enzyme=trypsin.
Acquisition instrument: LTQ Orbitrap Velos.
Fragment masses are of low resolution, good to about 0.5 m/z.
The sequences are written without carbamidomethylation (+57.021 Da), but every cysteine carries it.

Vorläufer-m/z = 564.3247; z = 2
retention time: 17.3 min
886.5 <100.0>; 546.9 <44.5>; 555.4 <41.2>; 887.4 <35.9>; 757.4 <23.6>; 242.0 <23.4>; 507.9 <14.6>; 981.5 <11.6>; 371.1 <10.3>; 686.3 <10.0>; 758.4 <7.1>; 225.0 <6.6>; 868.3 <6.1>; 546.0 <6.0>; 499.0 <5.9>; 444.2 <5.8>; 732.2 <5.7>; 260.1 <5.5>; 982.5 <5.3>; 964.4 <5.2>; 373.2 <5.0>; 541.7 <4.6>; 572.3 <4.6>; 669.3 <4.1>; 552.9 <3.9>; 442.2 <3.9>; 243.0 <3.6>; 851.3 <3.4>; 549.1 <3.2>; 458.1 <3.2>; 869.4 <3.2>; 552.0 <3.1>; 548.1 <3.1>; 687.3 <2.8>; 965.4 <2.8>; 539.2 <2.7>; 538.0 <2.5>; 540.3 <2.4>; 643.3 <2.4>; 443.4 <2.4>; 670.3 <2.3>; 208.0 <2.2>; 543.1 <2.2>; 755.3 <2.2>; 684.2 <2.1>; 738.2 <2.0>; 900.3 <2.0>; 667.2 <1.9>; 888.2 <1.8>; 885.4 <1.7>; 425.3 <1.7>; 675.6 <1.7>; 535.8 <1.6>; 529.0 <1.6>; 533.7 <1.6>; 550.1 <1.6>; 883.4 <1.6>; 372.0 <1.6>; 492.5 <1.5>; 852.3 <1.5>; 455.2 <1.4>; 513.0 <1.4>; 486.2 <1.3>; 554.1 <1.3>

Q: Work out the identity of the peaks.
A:
260.1	y2
373.2	y3
444.2	y4
572.3	y5
686.3	y6
757.4	y7
886.5	y8
507.9	y9^2
242.0	b2
371.1	b3
442.2	b4
684.2	b6
755.3	b7
868.3	b8
981.5	b9
669.3	y6-NH3
225.0	b2-NH3
539.2	b5-NH3
738.2	b7-NH3
851.3	b8-NH3
964.4	b9-NH3
555.4	precursor-H2O^2
372.0	b3 iso1
670.3	y6-NH3 iso1
687.3	y6 iso1
758.4	y7 iso1
852.3	b8-NH3 iso1
887.4	y8 iso1
965.4	b9-NH3 iso1
982.5	b9 iso1

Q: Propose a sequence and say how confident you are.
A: LQEANQALIK
Estimated probability: 0.99

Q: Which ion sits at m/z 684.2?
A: The peak at m/z 684.2 is assigned to b6, which represents the first 6 residues (LQEANQ), charge 1+.

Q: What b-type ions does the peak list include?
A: b2, b3, b4, b6, b7, b8 and b9.

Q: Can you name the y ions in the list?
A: y2, y3, y4, y5, y6, y7, y8 and y9.

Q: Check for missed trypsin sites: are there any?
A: The peptide contains none.